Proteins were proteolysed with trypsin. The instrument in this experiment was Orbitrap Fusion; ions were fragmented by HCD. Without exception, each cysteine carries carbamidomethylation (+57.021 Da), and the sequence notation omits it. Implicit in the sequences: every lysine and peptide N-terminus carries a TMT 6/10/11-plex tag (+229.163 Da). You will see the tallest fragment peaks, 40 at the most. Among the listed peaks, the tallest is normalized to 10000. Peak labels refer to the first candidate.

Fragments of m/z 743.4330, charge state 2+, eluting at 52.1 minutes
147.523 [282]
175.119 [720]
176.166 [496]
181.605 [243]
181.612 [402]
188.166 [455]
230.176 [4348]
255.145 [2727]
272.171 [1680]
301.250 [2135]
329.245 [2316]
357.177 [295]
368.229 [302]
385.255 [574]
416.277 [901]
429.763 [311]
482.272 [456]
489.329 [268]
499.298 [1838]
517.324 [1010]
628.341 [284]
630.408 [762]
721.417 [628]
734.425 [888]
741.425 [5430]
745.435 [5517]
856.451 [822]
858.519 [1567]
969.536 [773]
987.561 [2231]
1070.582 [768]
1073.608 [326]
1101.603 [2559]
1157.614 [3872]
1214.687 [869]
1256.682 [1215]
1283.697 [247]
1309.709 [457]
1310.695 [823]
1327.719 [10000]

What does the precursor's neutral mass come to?
It is 1484.851 Da, since (m/z − 1.00728) × 2 gives that value.

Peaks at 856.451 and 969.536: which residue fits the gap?
Observed 113.085, residue mass 113.084, matched to leucine or isoleucine (L/I).

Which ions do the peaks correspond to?
175.12 (y_1+) | 272.17 (y_2+) | 385.26 (y_3+) | 499.30 (y_4+) | 628.34 (y_5+) | 741.43 (y_6+) | 856.45 (y_7+) | 969.54 (y_8+) | 1070.58 (y_9+) | 1157.61 (y_10+) | 416.28 (b_2+) | 517.32 (b_3+) | 630.41 (b_4+) | 745.44 (b_5+) | 858.52 (b_6+) | 987.56 (b_7+) | 1101.60 (b_8+) | 1214.69 (b_9+) | 255.15 (y_2-NH3+) | 368.23 (y_3-NH3+) | 482.27 (y_4-NH3+) | 489.33 (a_3+) | 1073.61 (a_8+) | 734.43 (p-H2O++) | 357.18 (LEN internal)

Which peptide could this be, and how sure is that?
VSTLDLENLPR
ID confidence: 99%

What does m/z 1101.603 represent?
What appears at m/z 1101.603 is b_8+, namely the first 8 residues (VSTLDLEN), charge 1+.